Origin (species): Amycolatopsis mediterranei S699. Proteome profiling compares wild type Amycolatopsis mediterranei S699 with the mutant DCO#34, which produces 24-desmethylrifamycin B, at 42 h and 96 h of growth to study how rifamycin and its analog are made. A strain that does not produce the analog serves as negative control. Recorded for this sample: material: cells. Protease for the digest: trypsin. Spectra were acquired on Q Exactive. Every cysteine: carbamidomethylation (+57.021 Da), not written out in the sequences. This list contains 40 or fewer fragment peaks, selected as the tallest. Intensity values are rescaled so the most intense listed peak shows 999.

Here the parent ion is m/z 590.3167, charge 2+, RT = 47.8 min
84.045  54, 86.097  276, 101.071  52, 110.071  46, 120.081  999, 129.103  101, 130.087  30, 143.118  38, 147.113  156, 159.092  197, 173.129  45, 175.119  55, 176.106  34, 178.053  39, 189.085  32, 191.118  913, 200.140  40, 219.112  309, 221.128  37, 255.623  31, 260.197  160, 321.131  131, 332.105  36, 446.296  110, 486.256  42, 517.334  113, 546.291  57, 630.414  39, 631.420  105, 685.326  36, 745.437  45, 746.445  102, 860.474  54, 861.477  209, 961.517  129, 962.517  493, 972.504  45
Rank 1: AFTDDLASVIK
Probability correct: 99%
Also possible: none in contention
Molecular formula: C53H86N12O18
Theoretical neutral mass: 1178.6183 Da
Precursor error: +0.5 ppm
Share of listed intensity explained: 65%
Bonds covered: 8 of 10
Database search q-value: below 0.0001
From protein: GlmZ(SRNA)-inactivating NTPase (RAM_14125, A0A9R0NVC5)
Position in protein: 64-74
Measured neutral mass: 1178.619 Da
Residues the ladder does not order: A1-F2, S8-V9
Peak labels: [(86.10, "imm. L/I"), (120.08, "imm. F"), (129.10, "y1-H2O"), (130.09, "y1-NH3"), (147.11, "y1"), (191.12, "a2"), (219.11, "b2"), (260.20, "y2"), (332.11, "internal-TDD"), (446.30, "y4"), (517.33, "y5"), (546.29, "y10-NH3²⁺"), (630.41, "y6"), (745.44, "y7"), (860.47, "y8"), (961.52, "y9")]